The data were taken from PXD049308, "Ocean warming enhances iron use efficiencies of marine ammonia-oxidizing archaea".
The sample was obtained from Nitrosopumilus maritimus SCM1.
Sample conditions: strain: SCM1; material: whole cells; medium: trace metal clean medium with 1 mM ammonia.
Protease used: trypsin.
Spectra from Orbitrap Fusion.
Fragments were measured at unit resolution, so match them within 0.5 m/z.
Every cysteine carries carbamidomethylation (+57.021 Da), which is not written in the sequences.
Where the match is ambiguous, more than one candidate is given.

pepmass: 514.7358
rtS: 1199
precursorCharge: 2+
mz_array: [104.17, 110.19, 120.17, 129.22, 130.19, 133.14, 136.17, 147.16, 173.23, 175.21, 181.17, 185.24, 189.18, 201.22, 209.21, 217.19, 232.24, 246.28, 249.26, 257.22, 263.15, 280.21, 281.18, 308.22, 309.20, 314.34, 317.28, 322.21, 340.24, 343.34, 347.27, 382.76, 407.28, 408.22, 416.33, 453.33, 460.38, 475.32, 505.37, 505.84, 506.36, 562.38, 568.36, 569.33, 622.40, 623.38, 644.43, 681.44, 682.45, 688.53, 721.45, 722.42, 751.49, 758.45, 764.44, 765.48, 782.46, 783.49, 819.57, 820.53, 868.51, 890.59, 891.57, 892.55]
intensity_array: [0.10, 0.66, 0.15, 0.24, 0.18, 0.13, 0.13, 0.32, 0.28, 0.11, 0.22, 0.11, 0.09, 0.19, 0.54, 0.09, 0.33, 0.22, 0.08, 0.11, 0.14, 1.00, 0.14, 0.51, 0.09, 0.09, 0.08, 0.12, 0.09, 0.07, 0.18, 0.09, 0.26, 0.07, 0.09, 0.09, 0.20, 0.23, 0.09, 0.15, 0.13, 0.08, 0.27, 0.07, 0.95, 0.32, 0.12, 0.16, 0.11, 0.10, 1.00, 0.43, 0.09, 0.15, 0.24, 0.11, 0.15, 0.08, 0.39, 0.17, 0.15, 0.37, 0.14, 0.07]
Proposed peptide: CFVFQDGR
Posterior probability: 0.99
Other contenders: none
Mods: only the fixed ones
Source protein: Protein-disulfide isomerase (Nmar_0884, A9A269)
Protein positions: 133-140
Species: Nitrosopumilus maritimus
Measured neutral mass: 1027.457 Da
Ions assigned:
ion	m/z
imm(F)	120.17
a_1	133.14
y_1	175.21
y_2	232.24
a_2	280.21
b_2	308.22
y_3	347.27
b_3	407.28
b_3 13C	408.22
y_4	475.32
p-H2O++	505.84
y_5	622.40
y_5 13C	623.38
y_6	721.45
y_6 13C	722.42
y_7	868.51